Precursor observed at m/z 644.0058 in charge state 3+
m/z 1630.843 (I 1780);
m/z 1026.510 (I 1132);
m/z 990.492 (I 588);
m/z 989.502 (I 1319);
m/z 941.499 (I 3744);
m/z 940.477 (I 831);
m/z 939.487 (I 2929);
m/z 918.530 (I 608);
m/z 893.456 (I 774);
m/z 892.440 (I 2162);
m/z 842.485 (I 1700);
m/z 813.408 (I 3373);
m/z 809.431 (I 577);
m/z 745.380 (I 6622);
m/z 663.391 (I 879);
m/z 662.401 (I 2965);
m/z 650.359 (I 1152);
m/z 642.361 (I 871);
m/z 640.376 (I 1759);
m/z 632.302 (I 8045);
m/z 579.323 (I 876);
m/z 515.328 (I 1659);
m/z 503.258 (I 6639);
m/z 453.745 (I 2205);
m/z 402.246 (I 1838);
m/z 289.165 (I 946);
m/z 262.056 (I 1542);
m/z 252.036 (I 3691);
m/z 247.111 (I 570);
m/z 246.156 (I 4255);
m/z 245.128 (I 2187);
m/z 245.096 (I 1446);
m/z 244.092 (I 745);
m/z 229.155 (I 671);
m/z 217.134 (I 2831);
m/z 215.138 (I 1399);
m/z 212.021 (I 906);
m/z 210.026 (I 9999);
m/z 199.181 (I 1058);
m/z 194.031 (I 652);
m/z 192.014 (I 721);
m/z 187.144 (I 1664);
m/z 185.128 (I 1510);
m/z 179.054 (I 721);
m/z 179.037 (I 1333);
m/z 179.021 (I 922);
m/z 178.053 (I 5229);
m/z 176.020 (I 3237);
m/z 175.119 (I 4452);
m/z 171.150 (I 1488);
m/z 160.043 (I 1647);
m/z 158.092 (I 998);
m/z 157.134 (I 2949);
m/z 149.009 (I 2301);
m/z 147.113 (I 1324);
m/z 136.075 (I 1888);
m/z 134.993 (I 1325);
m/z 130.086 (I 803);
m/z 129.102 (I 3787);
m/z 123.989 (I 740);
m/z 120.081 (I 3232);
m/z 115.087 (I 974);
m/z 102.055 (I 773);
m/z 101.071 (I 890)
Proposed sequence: LADERLDKPFLEGAEAR 99%
Formula: C84H136N24O28
Monoisotopic mass: 1928.9956 Da
Precursor error: -0.0 ppm
Backbone bonds with an ion: 10 of 16
Order taken from the database: L1-A2, E4-D7, G13-E15
Fragment annotation: 102.055 = imm. E | 120.081 = imm. F | 157.134 = a2 | 158.092 = y1-NH3 | 175.119 = y1 | 185.128 = b2 | 246.156 = y2 | 503.258 = y5 | 632.302 = y6 | 745.380 = y7 | 813.408 = b7 | 892.440 = y8 | 941.499 = b8 | 989.502 = y9 | 1630.843 = y14

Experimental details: The digest was prepared with trypsin. Note that the instrument was Orbitrap Fusion. Where isotope peaks gave a fragment's charge, it was converted to its singly charged m/z.